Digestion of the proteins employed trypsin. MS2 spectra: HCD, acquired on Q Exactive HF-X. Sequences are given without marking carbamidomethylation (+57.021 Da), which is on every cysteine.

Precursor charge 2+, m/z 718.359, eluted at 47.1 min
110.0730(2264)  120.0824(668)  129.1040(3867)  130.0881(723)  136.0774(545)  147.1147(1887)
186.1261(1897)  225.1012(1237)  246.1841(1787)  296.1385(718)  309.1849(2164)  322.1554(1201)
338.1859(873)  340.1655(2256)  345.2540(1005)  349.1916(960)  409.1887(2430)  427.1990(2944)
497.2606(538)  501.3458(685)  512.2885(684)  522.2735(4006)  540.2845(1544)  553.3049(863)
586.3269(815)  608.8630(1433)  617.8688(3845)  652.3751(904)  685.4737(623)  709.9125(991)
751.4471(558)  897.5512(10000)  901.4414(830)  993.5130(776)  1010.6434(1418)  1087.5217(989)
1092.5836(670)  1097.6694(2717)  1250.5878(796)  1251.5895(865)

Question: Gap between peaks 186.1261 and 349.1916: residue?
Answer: The difference is 163.0655, which corresponds to tyrosine (Y), residue mass 163.0633.

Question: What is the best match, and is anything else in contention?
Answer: GKYWTDFYEVK (confidence 99%)

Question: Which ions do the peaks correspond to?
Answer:
- 129.1040: y1-H2O
- 186.1261: b2
- 147.1147: y1
- 246.1841: y2
- 1087.5217: y8
- 349.1916: b3
- 1251.5895: y9 isotope
- 901.4414: y7
- 1250.5878: y9
- 130.0881: y1-NH3
- 120.0824: Imm-F
- 136.0774: Imm-Y
Apparently also in the isolation window: TTHSIPDALGVVVK/2 at m/z 718.92, with b3 340.1655, y3 345.2540, b4 427.1990, y5 501.3458, b5 540.2845, y7 685.4737, y9 897.5512, b10 993.5130, y10 1010.6434, b11 1092.5836, y11 1097.6694